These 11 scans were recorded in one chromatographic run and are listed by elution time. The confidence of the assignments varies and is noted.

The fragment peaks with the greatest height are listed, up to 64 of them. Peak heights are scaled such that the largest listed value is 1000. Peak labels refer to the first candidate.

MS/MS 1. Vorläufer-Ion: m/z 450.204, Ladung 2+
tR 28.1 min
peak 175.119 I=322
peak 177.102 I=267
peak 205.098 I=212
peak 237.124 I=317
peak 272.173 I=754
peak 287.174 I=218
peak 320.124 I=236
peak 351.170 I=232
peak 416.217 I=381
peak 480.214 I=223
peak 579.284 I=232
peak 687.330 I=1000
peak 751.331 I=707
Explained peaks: {"351.170": "y3 +GM[+15.9949]K", "480.214": "y4 +E", "579.284": "y5 +V", "751.331": "y7 +GD", "205.098": "b2 +FG", "320.124": "b3 +D", "287.174": "y3-CH4SO", "416.217": "y4-CH4SO", "687.330": "y7-CH4SO", "177.102": "a2"}
Sequence: FGDVEGM[+15.9949]K selected as M+1
Estimated probability: 99%
Elemental formula: C38H59N9O14S | Explained intensity: 73% | Protein match: Superoxide dismutase (THAPSDRAFT_40713, B8C2J5) | Position in protein: 143-150

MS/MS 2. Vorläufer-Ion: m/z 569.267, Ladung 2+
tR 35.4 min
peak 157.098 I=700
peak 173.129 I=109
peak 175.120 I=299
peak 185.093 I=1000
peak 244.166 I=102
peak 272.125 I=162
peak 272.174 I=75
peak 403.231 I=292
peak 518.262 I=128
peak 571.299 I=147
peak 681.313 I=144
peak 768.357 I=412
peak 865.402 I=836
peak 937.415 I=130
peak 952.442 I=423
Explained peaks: {"175.120": "y1 +R", "403.231": "y3 +VE", "518.262": "y4 +D", "768.357": "y6 +SY", "865.402": "y7 +P", "952.442": "y8 +S", "185.093": "b2 +SP", "272.125": "b3 +S", "157.098": "a2"}
Sequence: SPSPSYDVER selected as M+1
Estimated probability: 99%
Elemental formula: C48H73N13O19 | Explained intensity: 86% | Protein match: PA14 domain-containing protein (THAPSDRAFT_24818, B8CCA3) | Position in protein: 843-852

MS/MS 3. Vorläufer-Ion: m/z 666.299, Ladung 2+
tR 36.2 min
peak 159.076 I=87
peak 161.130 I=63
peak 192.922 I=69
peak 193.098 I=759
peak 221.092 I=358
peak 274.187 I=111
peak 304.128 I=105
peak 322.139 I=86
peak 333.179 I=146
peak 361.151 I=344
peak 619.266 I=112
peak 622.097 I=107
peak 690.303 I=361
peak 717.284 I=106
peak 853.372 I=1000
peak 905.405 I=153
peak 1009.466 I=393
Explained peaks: {"333.179": "y3 +GEK", "619.266": "y6 +NGD", "690.303": "y7 +A", "853.372": "y8 +Y", "1009.466": "y10 +GV", "221.092": "b2 +GY", "322.139": "b3 +T", "304.128": "b3-H2O", "361.151": "b4-H2O", "193.098": "a2", "159.076": "internal TG"}
Sequence: GYTGVYANGDGEK selected as M+1
Estimated probability: 99%
Elemental formula: C57H83N15O22 | Explained intensity: 86% | Protein match: Aliphatic amidase (THAPSDRAFT_22473, B8C0K1) | Position in protein: 285-297

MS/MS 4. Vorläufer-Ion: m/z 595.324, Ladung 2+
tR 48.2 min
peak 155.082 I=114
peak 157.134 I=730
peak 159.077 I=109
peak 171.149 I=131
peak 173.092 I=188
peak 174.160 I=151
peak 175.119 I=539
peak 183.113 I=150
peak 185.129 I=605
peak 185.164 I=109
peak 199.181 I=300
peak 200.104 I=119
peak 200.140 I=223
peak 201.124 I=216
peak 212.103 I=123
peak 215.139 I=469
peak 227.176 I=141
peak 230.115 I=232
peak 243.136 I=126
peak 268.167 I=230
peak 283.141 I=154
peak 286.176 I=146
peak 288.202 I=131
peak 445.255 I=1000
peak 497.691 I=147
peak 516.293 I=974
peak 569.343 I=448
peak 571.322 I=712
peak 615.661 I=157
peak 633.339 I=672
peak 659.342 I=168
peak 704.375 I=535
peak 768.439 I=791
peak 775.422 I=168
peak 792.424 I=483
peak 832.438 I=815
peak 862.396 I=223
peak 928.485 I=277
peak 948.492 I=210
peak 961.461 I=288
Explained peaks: {"175.119": "y1 +R", "288.202": "y2 +L", "633.339": "y5 +PTM[+15.9949]", "704.375": "y6 +A", "832.438": "y8 +GA", "185.129": "b2 +AL", "286.176": "b3 +T", "569.343": "y5-CH4SO", "768.439": "y8-CH4SO", "268.167": "b3-H2O", "157.134": "a2", "200.104": "internal AGA", "212.103": "internal TAG-H2O", "230.115": "internal TAG"}
Sequence: ALTAGAAPTM[+15.9949]LR selected as M+1
Estimated probability: 90%
Close rivals: ALTAGAAP[+15.9949]TMLR selected as M+1 - 5%
Elemental formula: C50H89N15O16S | Explained intensity: 45% | Protein match: Uncharacterized protein (THAPSDRAFT_22521, B8C1M5) | Position in protein: 347-358

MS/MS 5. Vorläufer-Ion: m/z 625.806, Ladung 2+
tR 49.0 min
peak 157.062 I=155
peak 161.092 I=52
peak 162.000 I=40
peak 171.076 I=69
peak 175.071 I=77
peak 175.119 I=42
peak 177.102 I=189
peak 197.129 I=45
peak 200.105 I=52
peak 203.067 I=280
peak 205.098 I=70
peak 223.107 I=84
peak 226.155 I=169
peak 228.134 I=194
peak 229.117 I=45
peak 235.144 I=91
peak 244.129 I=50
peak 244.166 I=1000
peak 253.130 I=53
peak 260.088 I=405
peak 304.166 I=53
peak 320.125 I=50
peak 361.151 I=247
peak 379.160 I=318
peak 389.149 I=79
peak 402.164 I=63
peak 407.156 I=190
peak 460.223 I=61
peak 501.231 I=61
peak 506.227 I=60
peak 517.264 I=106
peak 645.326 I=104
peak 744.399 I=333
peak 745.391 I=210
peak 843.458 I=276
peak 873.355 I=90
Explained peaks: {"244.166": "y2 +PK", "517.264": "y5 +TGD", "645.326": "y6 +Q", "744.399": "y7 +V", "843.458": "y8 +V", "203.067": "b2 +SD", "260.088": "b3 +G", "407.156": "b4 +F", "506.227": "b5 +V", "226.155": "y2-H2O", "389.149": "b4-H2O", "175.071": "a2", "379.160": "a4", "177.102": "internal GF-CO", "205.098": "internal GF", "228.134": "internal VQ", "304.166": "internal GFV", "320.125": "internal DGF", "402.164": "internal QTGD"}
Sequence: SDGFVVQTGDPK selected as M+1
Estimated probability: 99%
Elemental formula: C54H84N14O20 | Explained intensity: 74% | Protein match: peptidylprolyl isomerase (THAPSDRAFT_36431, B8C931) | Position in protein: 116-127

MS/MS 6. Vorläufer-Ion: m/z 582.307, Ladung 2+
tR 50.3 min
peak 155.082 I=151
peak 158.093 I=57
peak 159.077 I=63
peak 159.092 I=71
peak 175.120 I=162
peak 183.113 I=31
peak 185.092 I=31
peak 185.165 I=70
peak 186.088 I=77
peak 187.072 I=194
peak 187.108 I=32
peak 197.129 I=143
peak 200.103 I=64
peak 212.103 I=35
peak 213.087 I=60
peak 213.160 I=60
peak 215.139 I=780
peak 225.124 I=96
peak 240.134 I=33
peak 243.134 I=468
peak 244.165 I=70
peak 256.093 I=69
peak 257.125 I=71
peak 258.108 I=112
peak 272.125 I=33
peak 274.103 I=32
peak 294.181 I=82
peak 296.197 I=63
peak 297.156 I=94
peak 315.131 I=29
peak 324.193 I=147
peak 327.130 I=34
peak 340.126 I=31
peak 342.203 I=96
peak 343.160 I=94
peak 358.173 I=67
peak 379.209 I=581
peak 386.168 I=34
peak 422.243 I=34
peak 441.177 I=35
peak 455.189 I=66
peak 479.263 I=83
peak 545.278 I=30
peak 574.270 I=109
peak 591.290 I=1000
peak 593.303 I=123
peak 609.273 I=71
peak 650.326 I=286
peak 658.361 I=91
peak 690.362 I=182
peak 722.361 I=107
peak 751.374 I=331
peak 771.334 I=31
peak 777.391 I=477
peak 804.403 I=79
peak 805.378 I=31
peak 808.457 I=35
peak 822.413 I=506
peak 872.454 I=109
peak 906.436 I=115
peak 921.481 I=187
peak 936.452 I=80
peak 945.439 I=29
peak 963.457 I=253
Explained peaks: {"294.181": "y2 +FK", "422.243": "y4 +GA", "479.263": "y5 +G", "593.303": "y6 +N", "297.156": "y6++", "650.326": "y7 +G", "751.374": "y8 +T", "822.413": "y9 +A", "921.481": "y10 +V", "243.134": "b2 +EL", "342.203": "b3 +V", "804.403": "y9-H2O", "805.378": "y9-NH3", "225.124": "b2-H2O", "324.193": "b3-H2O", "215.139": "a2", "186.088": "internal GGA"}
Sequence: ELVATGNGGAFK
Estimated probability: 99%
Elemental formula: C51H82N14O17 | Explained intensity: 39% | Protein match: Oxygen-evolving enhancer protein 1 (PsbO, B8C4I5) | Position in protein: 182-193

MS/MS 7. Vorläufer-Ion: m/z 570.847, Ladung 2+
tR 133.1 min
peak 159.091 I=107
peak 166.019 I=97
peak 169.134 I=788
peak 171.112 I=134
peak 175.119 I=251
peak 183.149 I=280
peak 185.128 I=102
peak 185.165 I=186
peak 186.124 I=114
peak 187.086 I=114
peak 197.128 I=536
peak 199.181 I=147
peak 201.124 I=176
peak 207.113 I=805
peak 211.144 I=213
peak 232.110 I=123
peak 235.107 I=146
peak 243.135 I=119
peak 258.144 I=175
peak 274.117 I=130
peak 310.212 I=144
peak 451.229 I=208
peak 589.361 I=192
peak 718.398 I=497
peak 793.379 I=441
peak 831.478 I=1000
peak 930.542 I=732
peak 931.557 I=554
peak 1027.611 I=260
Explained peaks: {"589.361": "y5", "718.398": "y6 +E", "831.478": "y7 +I", "930.542": "y8 +V", "1027.611": "y9 +P", "211.144": "b2 +LP", "310.212": "b3 +V", "258.144": "y2-H2O", "183.149": "a2"}
Sequence: LPVIESLLEK
Estimated probability: 99%
Elemental formula: C53H93N11O16 | Explained intensity: 40%

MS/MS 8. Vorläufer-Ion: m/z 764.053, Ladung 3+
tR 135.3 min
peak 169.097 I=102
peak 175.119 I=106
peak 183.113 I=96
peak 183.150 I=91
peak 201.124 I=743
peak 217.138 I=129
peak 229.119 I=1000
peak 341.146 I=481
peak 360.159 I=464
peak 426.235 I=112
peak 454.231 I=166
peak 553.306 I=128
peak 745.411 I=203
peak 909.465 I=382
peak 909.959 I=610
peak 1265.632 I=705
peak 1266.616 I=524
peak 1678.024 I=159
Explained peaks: {"341.146": "y3 +GD[+21.9819]K", "454.231": "y4 +L", "1265.632": "y12", "909.465": "y18++", "229.119": "b2 +EV", "360.159": "b3 +M", "201.124": "a2", "169.097": "internal PA", "553.306": "internal PAGDIV", "909.959": "y18++ 13C"}
Sequence: EVMIPAGDIVPGDVC[+57.0215]LLGLGDK + a sodium ion in place of a proton (+21.982 Da) (site open)
Estimated probability: 40%
Close rivals: something else - 60%

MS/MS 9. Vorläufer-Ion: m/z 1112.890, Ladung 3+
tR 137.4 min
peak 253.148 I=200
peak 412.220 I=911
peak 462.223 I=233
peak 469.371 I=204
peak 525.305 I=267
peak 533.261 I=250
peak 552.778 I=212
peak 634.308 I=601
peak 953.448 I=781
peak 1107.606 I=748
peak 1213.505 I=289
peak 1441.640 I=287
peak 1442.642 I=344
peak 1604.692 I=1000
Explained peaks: {"462.223": "y4", "533.261": "y5 +A", "634.308": "y6 +T", "953.448": "y9 +GYV", "1441.640": "y13", "1604.692": "y14 +Y", "412.220": "b4", "1107.606": "b11", "525.305": "internal PSLNL", "1442.642": "y13 13C"}
Sequence: EKGPELGVTPVPSLNLVYTEEEGYVTADEAK selected as M+2
Estimated probability: 70%
Close rivals: EKGPELGVTPVPSLN[+0.9840]LVYTEEEGYVTADEAK selected as M+1 - 20%
Protein match: sulfate adenylyltransferase (THAPSDRAFT_1326, B8BQL7) | Position in protein: 338-368

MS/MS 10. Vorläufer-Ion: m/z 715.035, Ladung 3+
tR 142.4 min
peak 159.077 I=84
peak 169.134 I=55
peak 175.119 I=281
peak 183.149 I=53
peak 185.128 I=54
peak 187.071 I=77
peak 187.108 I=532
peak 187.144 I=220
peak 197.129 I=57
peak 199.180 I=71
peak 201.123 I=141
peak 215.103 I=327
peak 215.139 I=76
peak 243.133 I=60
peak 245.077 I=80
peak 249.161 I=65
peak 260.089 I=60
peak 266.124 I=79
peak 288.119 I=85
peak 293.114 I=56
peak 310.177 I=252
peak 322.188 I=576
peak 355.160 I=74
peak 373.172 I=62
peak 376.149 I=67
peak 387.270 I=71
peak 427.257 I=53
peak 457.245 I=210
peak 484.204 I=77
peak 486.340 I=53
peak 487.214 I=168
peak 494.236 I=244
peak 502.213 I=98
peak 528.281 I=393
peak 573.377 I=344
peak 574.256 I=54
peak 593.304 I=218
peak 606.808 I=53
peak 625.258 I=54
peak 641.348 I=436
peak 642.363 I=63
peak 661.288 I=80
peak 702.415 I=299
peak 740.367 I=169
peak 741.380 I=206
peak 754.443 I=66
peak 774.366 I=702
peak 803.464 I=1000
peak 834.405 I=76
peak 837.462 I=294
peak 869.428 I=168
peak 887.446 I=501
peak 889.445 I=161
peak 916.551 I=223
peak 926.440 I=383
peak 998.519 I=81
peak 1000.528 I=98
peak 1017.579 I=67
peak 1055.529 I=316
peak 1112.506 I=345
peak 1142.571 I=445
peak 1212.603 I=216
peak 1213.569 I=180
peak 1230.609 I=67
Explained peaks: {"310.177": "y2 +YK", "457.245": "y3 +F", "528.281": "y4 +A", "754.443": "y6 +LI", "998.519": "y8 +DE", "1055.529": "y9 +G", "1142.571": "y10 +S", "487.214": "b5", "661.288": "b7 +SS", "774.366": "b8 +L", "887.446": "b9 +L", "1000.528": "b10 +L", "355.160": "b4-NH3", "869.428": "b9-H2O", "260.089": "internal SGD", "373.172": "internal LSGD", "427.257": "internal ELIA"}
Sequence: GADKDSSLLLSGDELIAFYK selected as M+1
Estimated probability: 99%
Elemental formula: C96H152N22O33 | Explained intensity: 30% | Protein match: phosphopyruvate hydratase (ENO1, B8BZT5) | Position in protein: 265-284

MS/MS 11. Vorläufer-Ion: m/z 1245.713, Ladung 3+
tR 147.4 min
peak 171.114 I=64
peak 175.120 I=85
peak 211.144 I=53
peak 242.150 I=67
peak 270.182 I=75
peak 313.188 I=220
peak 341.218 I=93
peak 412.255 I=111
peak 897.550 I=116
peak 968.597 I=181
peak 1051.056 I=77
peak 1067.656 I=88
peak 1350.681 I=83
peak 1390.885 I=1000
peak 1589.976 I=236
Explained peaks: {"175.120": "y1 +R", "897.550": "y9", "968.597": "y10 +A", "1067.656": "y11 +V", "1390.885": "y14 +PLL", "1589.976": "y17 +GAA", "171.114": "b2 +AV", "270.182": "b3 +V", "341.218": "b4 +A", "412.255": "b5 +A", "211.144": "internal PL", "242.150": "internal VAA", "313.188": "internal ALGA"}
Sequence: AVVAAPSTPVEKDPNAGTVGVALGAAPLLVAPLVALSAAR selected as M+1
Estimated probability: 85%
Close rivals: AVVAAPSTPVEKDPN[+0.9840]AGTVGVALGAAPLLVAPLVALSAAR - 5%
Elemental formula: C168H285N45O50 | Explained intensity: 94% | Protein match: Uncharacterized protein (THAPSDRAFT_9394, B8CB74) | Position in protein: 142-181

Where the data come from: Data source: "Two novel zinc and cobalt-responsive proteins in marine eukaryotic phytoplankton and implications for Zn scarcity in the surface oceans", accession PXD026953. Log-phase biomass pooled from duplicate cultures; SDS/HEPES lysis, DTT/iodoacetamide, magnetic bead (SP3-like) cleanup, overnight trypsin digestion; reverse-phase LC-MS/MS on a Q Exactive, technical triplicate injections, spectral counting. Experimental condition: organism: Thalassiosira pseudonana; strain: CCMP1335; material: whole cells; treatment: cobalt added (no zinc); time: log phase; medium: EDTA-buffered trace metal seawater medium. Cleavage enzyme: trypsin. The experiment used Q Exactive as its mass spectrometer.